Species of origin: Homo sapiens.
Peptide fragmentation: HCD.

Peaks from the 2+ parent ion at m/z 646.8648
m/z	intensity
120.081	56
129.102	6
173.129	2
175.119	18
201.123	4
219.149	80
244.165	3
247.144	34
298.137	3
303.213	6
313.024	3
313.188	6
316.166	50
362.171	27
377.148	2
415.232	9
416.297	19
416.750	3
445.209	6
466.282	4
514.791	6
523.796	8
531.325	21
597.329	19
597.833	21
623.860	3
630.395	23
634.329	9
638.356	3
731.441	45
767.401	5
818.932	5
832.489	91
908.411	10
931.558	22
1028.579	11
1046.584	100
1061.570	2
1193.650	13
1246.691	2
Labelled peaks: y1 = 175.119, y2 = 303.213, y3 = 416.297, y4 = 531.325, y5 = 630.395, y6 = 731.441, y7 = 832.489, y7^2+ = 416.750, y8 = 931.558, y8^2+ = 466.282, y9 = 1046.584, y9^2+ = 523.796, y10 = 1193.650, y10^2+ = 597.329, b2 = 247.144, b3 = 362.171, y9-18 = 1028.579, y9-18^2+ = 514.791, a2 = 219.149, precursor-17^2+ = 638.356, internal VT-28 = 173.129, internal VT = 201.123, F immonium = 120.081, y10^2+ iso1 = 597.833
Rank 1: VFN[Deamidated]VTTVDLKR
Confidence in the match: almost certain, 99%
Modified residues: deamidation on N3
Molecular formula: C58H97N15O18
Calculated monoisotopic mass: 1291.7136 Da
Matched intensity: 84%
Cleavages seen: 10 of 10
From protein: Chloride intracellular channel protein 5 (CLIC5, Q9NZA1)
Neutral mass: 1291.715 Da